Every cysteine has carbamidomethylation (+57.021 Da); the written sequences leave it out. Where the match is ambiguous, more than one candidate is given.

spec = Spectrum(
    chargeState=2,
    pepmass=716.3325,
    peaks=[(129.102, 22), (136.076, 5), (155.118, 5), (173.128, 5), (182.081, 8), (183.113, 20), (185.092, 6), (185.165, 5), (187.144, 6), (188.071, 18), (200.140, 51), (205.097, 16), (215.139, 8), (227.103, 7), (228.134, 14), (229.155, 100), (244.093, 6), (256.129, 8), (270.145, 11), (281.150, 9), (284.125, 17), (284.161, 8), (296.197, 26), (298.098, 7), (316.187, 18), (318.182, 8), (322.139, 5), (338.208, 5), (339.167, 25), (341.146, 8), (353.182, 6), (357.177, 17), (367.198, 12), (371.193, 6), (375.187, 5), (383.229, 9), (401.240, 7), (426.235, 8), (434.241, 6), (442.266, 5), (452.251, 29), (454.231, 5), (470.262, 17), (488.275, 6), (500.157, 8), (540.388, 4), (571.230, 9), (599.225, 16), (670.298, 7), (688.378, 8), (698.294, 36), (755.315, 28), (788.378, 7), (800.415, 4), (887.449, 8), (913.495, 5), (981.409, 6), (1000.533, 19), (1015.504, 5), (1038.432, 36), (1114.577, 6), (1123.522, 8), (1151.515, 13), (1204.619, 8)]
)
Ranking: {"HCSDVVGPEGIVY": "99%"}
Modified residues: only the fixed ones
Calculated mass: 1430.6500 Da
Error: +0.3 ppm
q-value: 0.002
Protein match: rRNA 2'-O-methyltransferase fibrillarin (fib-1, Q22053)
Observed mass: 1430.650 Da
Termini: one end was not made by the enzyme
Peak assignments:
mz,ion
182.08,y1 +Y
281.15,y2 +V
298.10,b2 +HC
500.16,b4 +SD
599.23,b5 +V
698.29,b6 +V
755.32,b7 +G
981.41,b9 +PE
1038.43,b10 +G
1151.52,b11 +I
571.23,a5
670.30,a6
1123.52,a11
284.13,internal GPE
341.15,internal GPEG
371.19,internal DVVG
136.08,imm. Y

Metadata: The analysed material came from Caenorhabditis elegans. Experimental condition: strain: syp-4::ha(ie29); gfp::cosa-1(meIs8); genotype: HA-tagged SYP-4, GFP-tagged COSA-1; material: meiotic nuclei from germline; time: young adult (48 hours after L1); medium: peptone-enriched nematode growth medium with E. coli OP50; treatment: bait: anti-HA antibody (SYP-4::HA); extract: anti-HA immunoprecipitation, in-gel digestion. The protease here was chymotrypsin.